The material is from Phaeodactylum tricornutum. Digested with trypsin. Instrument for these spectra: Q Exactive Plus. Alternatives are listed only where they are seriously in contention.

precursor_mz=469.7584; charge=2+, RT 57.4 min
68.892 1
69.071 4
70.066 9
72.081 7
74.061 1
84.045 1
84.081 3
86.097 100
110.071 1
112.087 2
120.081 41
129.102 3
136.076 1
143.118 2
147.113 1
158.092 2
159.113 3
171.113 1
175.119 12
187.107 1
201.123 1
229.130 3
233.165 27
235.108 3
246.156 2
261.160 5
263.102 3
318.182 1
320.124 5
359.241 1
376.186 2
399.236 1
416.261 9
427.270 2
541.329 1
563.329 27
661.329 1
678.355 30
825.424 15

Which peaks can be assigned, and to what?
y1 +R = 175.119 | y2 +A = 246.156 | y3 +L = 359.241 | y4 +G = 416.261 | y5 +F = 563.329 | y6 +D = 678.355 | y7 +F = 825.424 | b2 +IF = 261.160 | b3 +D = 376.186 | y1-NH3 = 158.092 | y2-NH3 = 229.130 | y4-NH3 = 399.236 | y6-NH3 = 661.329 | a2 = 233.165 | GL-CO internal = 143.118 | GL internal = 171.113 | FD-CO internal = 235.108 | FD internal = 263.102 | FGL internal = 318.182 | DFG internal = 320.124 | L/I immonium = 86.097 | R-NH3 immonium = 112.087 | F immonium = 120.081

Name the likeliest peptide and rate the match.
IFDFGLAR
P(correct): 0.85
Close rivals: LFDFGLAR (0.15)